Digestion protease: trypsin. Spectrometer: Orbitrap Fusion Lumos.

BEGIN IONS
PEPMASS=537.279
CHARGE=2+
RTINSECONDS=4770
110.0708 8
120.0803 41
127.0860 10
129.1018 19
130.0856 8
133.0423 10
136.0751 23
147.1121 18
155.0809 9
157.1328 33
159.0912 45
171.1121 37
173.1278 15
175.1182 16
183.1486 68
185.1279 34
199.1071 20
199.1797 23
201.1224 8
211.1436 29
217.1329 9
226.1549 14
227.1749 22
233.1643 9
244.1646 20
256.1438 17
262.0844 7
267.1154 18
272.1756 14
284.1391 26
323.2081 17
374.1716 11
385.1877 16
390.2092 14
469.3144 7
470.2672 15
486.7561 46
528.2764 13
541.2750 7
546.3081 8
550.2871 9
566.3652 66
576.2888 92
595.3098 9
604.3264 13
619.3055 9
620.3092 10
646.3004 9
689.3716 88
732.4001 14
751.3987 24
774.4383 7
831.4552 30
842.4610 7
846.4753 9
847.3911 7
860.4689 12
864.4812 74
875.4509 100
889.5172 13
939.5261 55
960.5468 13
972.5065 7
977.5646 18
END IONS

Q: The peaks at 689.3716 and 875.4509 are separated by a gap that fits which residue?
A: Taking the difference yields 186.0793, in agreement with tryptophan (W), residue mass 186.0793.

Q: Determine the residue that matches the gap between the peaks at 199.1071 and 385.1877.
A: Gap: 186.0806 | Match: tryptophan (W) | Residue mass: 186.0793

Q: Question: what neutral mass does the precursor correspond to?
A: It comes to 1072.543 Da, via (m/z − 1.00728) × 2.

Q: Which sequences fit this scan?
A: TPWLWNTR
Match probability: 0.99
Other contenders: none in contention

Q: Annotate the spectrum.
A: 159.0912: immonium W, 171.1121: a2, 175.1182: y1, 199.1071: b2, 385.1877: b3, 390.2092: y3, 486.7561: y7^2, 528.2764: precursor-H2O^2, 576.2888: y4, 689.3716: y5, 875.4509: y6, 972.5065: y7

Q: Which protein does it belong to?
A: Ceramide synthase 6 (CERS6, Q6ZMG9), residues 156 to 163.

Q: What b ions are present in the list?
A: b2 and b3.

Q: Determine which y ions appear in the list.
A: y1, y3, y4, y5, y6 and y7.

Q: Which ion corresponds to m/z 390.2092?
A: m/z 390.2092 is due to y3, that is, the last 3 residues (NTR), charge 1+.